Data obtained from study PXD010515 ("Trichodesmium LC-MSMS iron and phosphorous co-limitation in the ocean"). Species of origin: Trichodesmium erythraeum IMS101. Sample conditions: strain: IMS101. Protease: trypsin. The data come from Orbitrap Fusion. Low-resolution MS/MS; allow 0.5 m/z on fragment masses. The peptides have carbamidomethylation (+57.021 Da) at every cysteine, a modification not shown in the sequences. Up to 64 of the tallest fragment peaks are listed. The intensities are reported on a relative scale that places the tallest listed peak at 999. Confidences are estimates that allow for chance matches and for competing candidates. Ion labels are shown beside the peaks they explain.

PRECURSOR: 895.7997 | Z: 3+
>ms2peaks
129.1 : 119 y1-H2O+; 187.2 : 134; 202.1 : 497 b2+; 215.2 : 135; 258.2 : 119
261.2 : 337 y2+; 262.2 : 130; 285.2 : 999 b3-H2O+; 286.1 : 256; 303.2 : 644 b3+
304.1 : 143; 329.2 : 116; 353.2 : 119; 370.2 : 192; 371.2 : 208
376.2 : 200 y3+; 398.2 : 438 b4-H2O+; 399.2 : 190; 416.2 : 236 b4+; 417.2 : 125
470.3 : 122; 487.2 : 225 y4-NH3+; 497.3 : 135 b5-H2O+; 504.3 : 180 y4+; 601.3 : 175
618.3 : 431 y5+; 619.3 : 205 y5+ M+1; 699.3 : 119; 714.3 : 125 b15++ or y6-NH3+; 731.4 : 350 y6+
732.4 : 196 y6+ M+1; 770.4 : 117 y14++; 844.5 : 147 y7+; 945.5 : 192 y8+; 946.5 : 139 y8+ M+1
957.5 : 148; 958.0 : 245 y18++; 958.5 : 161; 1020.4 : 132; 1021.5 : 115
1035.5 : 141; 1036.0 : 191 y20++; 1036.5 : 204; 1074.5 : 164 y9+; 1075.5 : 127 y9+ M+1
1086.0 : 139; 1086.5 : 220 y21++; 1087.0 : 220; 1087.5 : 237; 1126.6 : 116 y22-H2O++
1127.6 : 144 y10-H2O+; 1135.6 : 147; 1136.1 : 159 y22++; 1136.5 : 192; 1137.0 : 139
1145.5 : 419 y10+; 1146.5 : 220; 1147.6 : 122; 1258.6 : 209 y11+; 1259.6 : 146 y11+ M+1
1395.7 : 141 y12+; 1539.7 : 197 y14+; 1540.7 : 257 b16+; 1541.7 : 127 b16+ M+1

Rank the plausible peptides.
SNTIVTGVGGFIGSHLAETLLNQDNK [0.99]

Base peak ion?
m/z: 285.2 | Ion: b3-H2O+ | Description: the first 3 residues (SNT), charge 1+ after loss of water